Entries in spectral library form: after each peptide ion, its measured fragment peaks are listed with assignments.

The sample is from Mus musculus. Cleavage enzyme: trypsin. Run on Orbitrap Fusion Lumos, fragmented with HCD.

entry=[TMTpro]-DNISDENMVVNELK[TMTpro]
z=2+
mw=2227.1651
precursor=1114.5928
# Mass | norm. int. | Annotation
116.16 | 5 | 
120.54 | 5 | 
138.35 | 6 | 
145.42 | 6 | 
147.03 | 7 | 
157.35 | 6 | 
166.05 | 6 | 
175.12 | 11 | 
176.61 | 8 | 
178.26 | 54 | 
178.27 | 77 | 
182.74 | 6 | 
211.65 | 7 | 
230.17 | 44 | 
232.18 | 19 | 
244.09 | 11 | internal-EN
305.21 | 35 | intact tag
314.26 | 8 | 
388.29 | 10 | 
420.24 | 56 | b1
432.81 | 8 | 
451.32 | 100 | y1
506.29 | 10 | a2
534.28 | 64 | b2
544.26 | 8 | 
564.40 | 40 | y2
612.28 | 14 | 
613.02 | 10 | 
619.38 | 37 | a3
647.37 | 67 | b3
675.43 | 9 | y3-H2O
693.44 | 32 | y3
714.21 | 10 | 
734.40 | 24 | b4
807.49 | 60 | y4
831.42 | 8 | b5-H2O
849.43 | 67 | b5
896.12 | 8 | 
906.56 | 42 | y5
978.47 | 33 | b6
1005.62 | 20 | y6
1064.52 | 9 | a7
1092.52 | 76 | b7
1106.08 | 10 | precursor-NH3 2+
1195.57 | 18 | 
1223.55 | 58 | b8
1228.68 | 9 | 
1231.23 | 8 | 
1274.58 | 13 | 
1322.62 | 59 | b9
1421.68 | 14 | b10
1916.08 | 9 | 
Assignment confidence: 99%

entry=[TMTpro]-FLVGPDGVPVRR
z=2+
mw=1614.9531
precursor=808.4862
# Mass | norm. int. | Annotation
110.07 | 7 | 
116.07 | 7 | 
149.13 | 12 | 
149.14 | 17 | 
149.15 | 26 | 
149.16 | 15 | 
149.17 | 8 | 
169.13 | 7 | 
175.12 | 100 | y1
178.26 | 28 | 
230.17 | 21 | 
274.69 | 8 | 
305.22 | 23 | intact tag
327.13 | 10 | internal-GPDG
353.23 | 9 | internal-PVR
380.19 | 8 | 
424.29 | 18 | a1
450.28 | 8 | 
451.32 | 15 | 
452.28 | 66 | b1
493.29 | 7 | 
509.32 | 23 | 
510.32 | 10 | y4-NH3
527.33 | 46 | 
537.37 | 9 | a2
548.37 | 22 | 
565.37 | 70 | b2
623.40 | 16 | 
664.44 | 53 | b3
666.40 | 32 | y6-NH3
683.43 | 94 | y6
721.47 | 16 | b4
730.43 | 59 | 
739.41 | 7 | 
749.24 | 8 | 
778.48 | 20 | 
787.48 | 11 | 
796.43 | 13 | 
799.48 | 40 | precursor-H2O 2+
799.97 | 65 | precursor-NH3 2+
877.50 | 11 | y8-H2O
892.50 | 7 | 
895.50 | 7 | y8
933.54 | 53 | b6
934.52 | 8 | y9-H2O
935.51 | 13 | y9-NH3
952.53 | 13 | y9
990.56 | 17 | b7
1034.57 | 7 | y10-NH3
1089.63 | 19 | b8
1164.68 | 7 | y11
1284.72 | 9 | 
1285.73 | 13 | 
1302.74 | 21 | 
1303.74 | 25 | 
1398.80 | 8 | 
1399.81 | 10 | 
1401.81 | 8 | 
1413.84 | 10 | 
1423.81 | 8 | 
1440.82 | 11 | 
1441.83 | 41 | b11
1458.84 | 13 | 
1459.83 | 20 | 
Assignment confidence: 99%

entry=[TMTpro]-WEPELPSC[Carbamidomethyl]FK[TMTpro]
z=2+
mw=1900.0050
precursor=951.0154
# Mass | norm. int. | Annotation
103.33 | 4 | 
104.75 | 3 | 
106.28 | 4 | 
110.07 | 6 | 
120.08 | 7 | F immonium
136.08 | 7 | 
158.96 | 9 | 
159.09 | 7 | W immonium
167.18 | 4 | 
167.91 | 6 | 
173.15 | 5 | 
175.12 | 8 | 
178.26 | 100 | 
178.27 | 7 | 
210.03 | 6 | 
215.10 | 5 | 
227.10 | 8 | internal-EP
230.17 | 32 | 
232.18 | 7 | 
245.30 | 5 | 
305.21 | 35 | intact tag
323.23 | 10 | 
330.77 | 5 | 
340.19 | 6 | internal-PEL
348.23 | 6 | 
348.26 | 6 | 
388.29 | 19 | 
410.23 | 6 | 
451.32 | 30 | y1
463.30 | 24 | a1
491.30 | 33 | b1
543.14 | 8 | 
587.38 | 10 | 
592.34 | 14 | a2
598.39 | 17 | y2
609.99 | 7 | 
620.34 | 73 | b2
647.46 | 7 | 
674.52 | 7 | 
706.31 | 6 | 
706.37 | 28 | 
758.42 | 14 | y3
785.38 | 7 | 
799.96 | 6 | 
819.45 | 16 | 
845.45 | 8 | y4
846.43 | 37 | b4
853.41 | 7 | 
931.52 | 10 | a5
942.50 | 89 | y5
959.52 | 26 | b5
1055.58 | 16 | y6
1281.68 | 45 | y8
1401.63 | 8 | 
1580.49 | 6 | 
Assignment confidence: 99%

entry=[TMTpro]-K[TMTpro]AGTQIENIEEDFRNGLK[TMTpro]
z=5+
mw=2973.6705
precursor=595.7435
# Mass | norm. int. | Annotation
101.07 | 3 | Q immonium
102.06 | 6 | E immonium
149.15 | 5 | 
175.12 | 6 | 
178.26 | 4 | 
200.14 | 4 | 
226.08 | 3 | 
230.17 | 6 | 
243.13 | 3 | internal-IE
288.20 | 13 | 
294.14 | 3 | 
305.21 | 4 | intact tag
307.54 | 3 | 
316.88 | 7 | 
322.55 | 5 | 
359.56 | 5 | 
369.26 | 10 | b1 2+
404.78 | 8 | b2 2+
417.25 | 3 | 
418.30 | 4 | 
433.29 | 13 | b3 2+
451.32 | 13 | y1
461.80 | 3 | 
469.82 | 4 | 
474.81 | 15 | b4-H2O 2+
475.00 | 4 | 
483.32 | 5 | 
483.82 | 24 | b4 2+
492.33 | 10 | 
519.82 | 27 | y6 2+
525.83 | 3 | 
531.38 | 4 | 
533.85 | 15 | 
538.84 | 6 | b5-H2O 2+
547.34 | 13 | 
547.85 | 100 | b5 2+
577.34 | 10 | y7 2+
590.39 | 9 | 
604.39 | 25 | b6 2+
641.86 | 22 | y8 2+
644.47 | 3 | 
668.41 | 3 | 
668.91 | 27 | b7 2+
697.38 | 7 | y9-H2O 2+
706.38 | 43 | y9 2+
725.93 | 25 | b8 2+
735.47 | 3 | y4
762.92 | 10 | y10 2+
773.52 | 4 | 
811.43 | 5 | y11-NH3 2+
819.94 | 18 | y11 2+
875.96 | 6 | y12-NH3 2+
882.52 | 4 | 
883.52 | 4 | 
884.45 | 5 | 
884.97 | 4 | 
889.95 | 3 | 
902.56 | 8 | 
1029.62 | 8 | 
1030.62 | 12 | 
1032.63 | 18 | 
1033.63 | 24 | 
1255.63 | 4 | 
1256.64 | 4 | 
Assignment confidence: 99%

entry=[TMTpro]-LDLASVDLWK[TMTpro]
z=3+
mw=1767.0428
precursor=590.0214
# Mass | norm. int. | Annotation
104.11 | 1 | 
120.08 | 3 | 
158.96 | 2 | 
159.09 | 12 | W immonium
159.11 | 3 | 
178.05 | 3 | 
178.26 | 25 | 
179.62 | 1 | 
184.07 | 3 | 
187.11 | 3 | 
201.12 | 2 | 
210.03 | 6 | 
215.10 | 2 | 
230.17 | 8 | 
239.16 | 2 | 
248.19 | 1 | 
300.71 | 1 | 
302.14 | 6 | internal-SVD
305.21 | 8 | intact tag
310.69 | 7 | y2-NH3 2+
317.90 | 2 | 
318.16 | 2 | 
323.71 | 2 | 
326.97 | 1 | 
348.26 | 10 | 
358.72 | 2 | 
359.23 | 3 | 
376.25 | 45 | 
388.29 | 3 | 
393.74 | 5 | 
402.74 | 3 | 
418.30 | 3 | b1
429.27 | 2 | 
429.78 | 2 | 
447.86 | 2 | 
451.32 | 30 | y1
461.34 | 8 | 
464.92 | 1 | 
477.30 | 2 | 
489.30 | 2 | 
489.34 | 100 | 
531.23 | 4 | 
533.33 | 17 | b2
541.38 | 2 | 
544.38 | 3 | 
545.26 | 2 | 
546.36 | 26 | 
546.40 | 11 | 
562.34 | 2 | 
562.39 | 29 | 
572.37 | 18 | 
637.40 | 28 | y2
646.41 | 16 | b3
689.45 | 1 | a4
693.72 | 2 | 
717.45 | 16 | b4
750.48 | 3 | y3
754.34 | 2 | 
786.47 | 15 | b5-H2O
804.48 | 11 | b5
865.51 | 4 | y4
902.51 | 1 | 
1018.57 | 19 | b7
1131.65 | 2 | b8
Assignment confidence: 99%